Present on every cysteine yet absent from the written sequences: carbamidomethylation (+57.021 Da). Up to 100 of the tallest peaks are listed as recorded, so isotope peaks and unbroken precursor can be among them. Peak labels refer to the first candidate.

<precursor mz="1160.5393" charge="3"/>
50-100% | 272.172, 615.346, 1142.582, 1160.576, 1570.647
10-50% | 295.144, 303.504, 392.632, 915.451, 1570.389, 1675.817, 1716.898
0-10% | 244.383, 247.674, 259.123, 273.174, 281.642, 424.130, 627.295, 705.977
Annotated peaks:
| m/z | ion |
|---|---|
| 615.346 | y5 |
| 915.451 | y8 +AND |
| 1142.582 | y10 +NL |
| 295.144 | b2 +FF |
Likeliest peptide: FFMQDFKENGSMENVCLFLNLANDPTIER
How sure: uncertain
Measured neutral mass: 3478.596 Da

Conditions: Species sampled: Schistosoma mansoni. Sample details: material: esophageal fragment; time: adult, 45 days after mouse infection. Peptides were generated by digestion with trypsin.